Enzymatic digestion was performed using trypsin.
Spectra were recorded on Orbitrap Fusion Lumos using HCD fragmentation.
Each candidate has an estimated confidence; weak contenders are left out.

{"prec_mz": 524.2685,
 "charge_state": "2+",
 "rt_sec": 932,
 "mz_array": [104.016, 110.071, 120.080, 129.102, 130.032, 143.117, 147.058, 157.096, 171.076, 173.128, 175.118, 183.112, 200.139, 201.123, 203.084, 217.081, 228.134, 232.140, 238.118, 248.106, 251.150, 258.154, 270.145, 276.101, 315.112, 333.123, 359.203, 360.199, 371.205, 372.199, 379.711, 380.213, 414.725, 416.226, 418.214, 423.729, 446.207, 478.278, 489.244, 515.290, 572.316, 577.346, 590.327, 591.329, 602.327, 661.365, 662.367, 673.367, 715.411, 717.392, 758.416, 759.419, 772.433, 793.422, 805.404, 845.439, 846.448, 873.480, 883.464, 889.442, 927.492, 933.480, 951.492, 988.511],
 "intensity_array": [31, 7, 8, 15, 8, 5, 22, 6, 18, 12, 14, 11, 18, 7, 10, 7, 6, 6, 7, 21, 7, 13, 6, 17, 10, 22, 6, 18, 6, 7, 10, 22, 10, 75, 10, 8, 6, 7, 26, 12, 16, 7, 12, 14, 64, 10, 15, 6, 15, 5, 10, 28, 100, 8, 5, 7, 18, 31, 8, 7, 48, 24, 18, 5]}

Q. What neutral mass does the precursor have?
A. The calculation (m/z − 1.00728) × 2 returns 1046.522 Da.

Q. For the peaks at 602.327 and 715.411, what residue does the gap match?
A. Observed difference: 113.084. Matching residue: leucine or isoleucine (L/I). Residue mass: 113.084.

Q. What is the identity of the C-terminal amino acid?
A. It is arginine (R).

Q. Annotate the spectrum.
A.
147.058  a1+
175.118  y1+
232.140  y2+
248.106  a2+
276.101  b2+
315.112  b3-H2O+
333.123  b3+
360.199  y3+
418.214  a4+
446.207  b4+
489.244  y4+
602.327  y5+
715.411  y6+
772.433  y7+
873.480  y8+

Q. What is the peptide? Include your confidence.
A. C[Propionamide]TGILEQGR
ID confidence: 90%

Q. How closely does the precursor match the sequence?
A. Theoretical m/z 524.2662; mass error +4.4 ppm.

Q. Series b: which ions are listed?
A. b2, b3 and b4.

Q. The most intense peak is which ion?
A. The ion at m/z 772.433 is y7+, corresponding to the last 7 residues (GILEQGR), charge 1+.

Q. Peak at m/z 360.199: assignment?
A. The m/z 360.199 peak is y3+, meaning the last 3 residues (QGR), charge 1+.